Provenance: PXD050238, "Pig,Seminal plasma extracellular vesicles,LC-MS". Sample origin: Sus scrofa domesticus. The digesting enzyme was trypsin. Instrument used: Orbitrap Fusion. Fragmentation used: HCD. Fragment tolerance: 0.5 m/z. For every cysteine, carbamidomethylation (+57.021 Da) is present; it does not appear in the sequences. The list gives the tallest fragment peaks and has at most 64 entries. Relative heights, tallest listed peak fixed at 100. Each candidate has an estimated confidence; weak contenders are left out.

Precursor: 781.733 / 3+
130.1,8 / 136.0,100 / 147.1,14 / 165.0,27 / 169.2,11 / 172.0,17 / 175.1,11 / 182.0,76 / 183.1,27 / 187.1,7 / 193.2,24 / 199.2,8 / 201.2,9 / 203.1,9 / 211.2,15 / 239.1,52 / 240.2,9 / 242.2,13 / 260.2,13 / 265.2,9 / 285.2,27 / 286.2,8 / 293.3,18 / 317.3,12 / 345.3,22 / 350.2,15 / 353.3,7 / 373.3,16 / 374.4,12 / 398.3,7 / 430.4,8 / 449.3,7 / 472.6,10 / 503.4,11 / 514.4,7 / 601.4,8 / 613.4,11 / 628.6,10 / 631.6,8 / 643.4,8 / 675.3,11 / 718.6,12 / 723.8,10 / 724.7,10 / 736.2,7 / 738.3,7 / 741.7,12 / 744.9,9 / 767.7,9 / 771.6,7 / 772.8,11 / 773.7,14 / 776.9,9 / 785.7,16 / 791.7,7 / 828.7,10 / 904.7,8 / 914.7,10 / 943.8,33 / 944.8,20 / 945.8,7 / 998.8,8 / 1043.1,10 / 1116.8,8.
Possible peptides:
1) NGLLTNHYVCEVN(+0.98)GQNVIGLK (95%)
Modified residues: deamidation on N13
Theoretical neutral mass: 2342.1689 Da
Precursor neutral mass: 2342.177 Da
Stretches of unproven order: N1-G2, T5-N6, H7-V12, N13-G14
Labelled peaks:
mz,ion
136.0,imm. Y
943.8,y9
285.2,b3
944.8,y9 13C
172.0,b2
147.1,y1
242.2,y2-H2O
260.2,y2
317.3,y3
613.4,b6
265.2,y5++
430.4,y4
643.4,y6
130.1,y1-NH3
771.6,y7
398.3,b4